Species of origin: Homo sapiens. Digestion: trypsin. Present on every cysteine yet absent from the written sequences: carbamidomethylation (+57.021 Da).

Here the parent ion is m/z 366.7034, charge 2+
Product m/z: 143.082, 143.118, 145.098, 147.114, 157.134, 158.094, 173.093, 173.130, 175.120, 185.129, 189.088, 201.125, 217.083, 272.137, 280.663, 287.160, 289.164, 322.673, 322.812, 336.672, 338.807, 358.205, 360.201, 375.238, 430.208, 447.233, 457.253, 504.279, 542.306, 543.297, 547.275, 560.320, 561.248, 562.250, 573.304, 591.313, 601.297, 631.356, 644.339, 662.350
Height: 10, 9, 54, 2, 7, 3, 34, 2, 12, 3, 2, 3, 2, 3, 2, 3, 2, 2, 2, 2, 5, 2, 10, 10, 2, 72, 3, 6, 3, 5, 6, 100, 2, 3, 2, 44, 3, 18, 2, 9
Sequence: TALSANR
Posterior probability: 0.99
Other candidates: -
Chemical formula: C29H53N11O11; Error: -0.5 ppm; Intensity explained: 72%; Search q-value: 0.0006; From protein: Unconventional myosin-Ic (MYO1C, O00159); Protein positions: 1006-1012; Species: Homo sapiens; Observed mass: 731.392 Da; Order not shown by the fragments: none
What each peak is: {"y1": 175.120, "y2": 289.164, "y3": 360.201, "y4": 447.233, "y5": 560.320, "y5++": 280.663, "y6": 631.356, "b2": 173.093, "y1-NH3": 158.094, "y2-NH3": 272.137, "y4-NH3": 430.208, "y5-H2O": 542.306, "y5-NH3": 543.297, "a2": 145.098, "AL-CO internal": 157.134, "LS-CO internal": 173.130, "AL internal": 185.129, "LS internal": 201.125}